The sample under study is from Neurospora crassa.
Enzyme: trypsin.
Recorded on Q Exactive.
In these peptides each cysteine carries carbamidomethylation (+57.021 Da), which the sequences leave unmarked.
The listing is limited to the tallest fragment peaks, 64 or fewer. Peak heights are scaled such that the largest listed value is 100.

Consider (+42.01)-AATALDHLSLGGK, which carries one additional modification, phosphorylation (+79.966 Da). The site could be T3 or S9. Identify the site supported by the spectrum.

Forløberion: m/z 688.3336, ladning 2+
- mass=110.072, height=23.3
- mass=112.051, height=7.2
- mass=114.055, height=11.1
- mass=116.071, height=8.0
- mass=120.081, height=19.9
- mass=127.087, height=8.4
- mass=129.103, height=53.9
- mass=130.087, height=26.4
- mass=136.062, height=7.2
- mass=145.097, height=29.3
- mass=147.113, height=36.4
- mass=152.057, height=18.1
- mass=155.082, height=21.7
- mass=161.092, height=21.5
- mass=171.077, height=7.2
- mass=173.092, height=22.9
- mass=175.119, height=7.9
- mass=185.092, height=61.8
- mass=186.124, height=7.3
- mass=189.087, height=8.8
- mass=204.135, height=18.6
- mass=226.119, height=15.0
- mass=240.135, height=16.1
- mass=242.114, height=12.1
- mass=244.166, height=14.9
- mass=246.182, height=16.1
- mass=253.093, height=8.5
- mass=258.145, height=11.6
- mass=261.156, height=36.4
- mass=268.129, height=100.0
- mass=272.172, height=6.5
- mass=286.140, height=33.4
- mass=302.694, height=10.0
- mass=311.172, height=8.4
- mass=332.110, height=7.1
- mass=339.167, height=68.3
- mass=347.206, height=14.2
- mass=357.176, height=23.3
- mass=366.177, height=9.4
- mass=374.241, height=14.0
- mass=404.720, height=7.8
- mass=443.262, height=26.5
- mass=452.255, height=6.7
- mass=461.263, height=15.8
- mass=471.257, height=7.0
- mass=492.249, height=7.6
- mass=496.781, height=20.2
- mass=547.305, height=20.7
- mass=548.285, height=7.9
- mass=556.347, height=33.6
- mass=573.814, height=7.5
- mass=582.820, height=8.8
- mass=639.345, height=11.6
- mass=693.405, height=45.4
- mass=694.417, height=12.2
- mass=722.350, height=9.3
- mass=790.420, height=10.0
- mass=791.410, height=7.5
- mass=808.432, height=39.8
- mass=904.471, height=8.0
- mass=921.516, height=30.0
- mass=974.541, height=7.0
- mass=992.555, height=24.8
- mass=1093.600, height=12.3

The assignment to S9 agrees with b3 at 286.140, b4 at 357.176 and b7 at 722.350, while the assignment to T3 does not. The modification lies on S9, hence (+42.01)-AATALDHLS(+79.97)LGGK.

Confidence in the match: very high
Peaks accounted for: 147.113 y1 | 204.135 y2 | 261.156 y3 | 374.241 y4 | 114.055 b1 | 185.092 b2 | 286.140 b3 | 357.176 b4 | 722.350 b7 | 129.103 y1-H2O | 130.087 y1-NH3 | 186.124 y2-H2O | 443.262 y5-H3PO4 | 556.347 y6-H3PO4 | 693.405 y7-H3PO4 | 347.206 y7-H3PO4++ | 808.432 y8-H3PO4 | 404.720 y8-H3PO4++ | 921.516 y9-H3PO4 | 461.263 y9-H3PO4++ | 992.555 y10-H3PO4 | 496.781 y10-H3PO4++ | 1093.600 y11-H3PO4 | 547.305 y11-H3PO4++ | 582.820 y12-H3PO4++ | 268.129 b3-H2O | 339.167 b4-H2O | 452.255 b5-H2O | 258.145 a3 | 639.345 prec-H3PO4++ | 145.097 internal AT-CO | 155.082 internal AT-H2O | 173.092 internal AT | 253.093 internal DH | 366.177 internal LDH | 110.072 imm H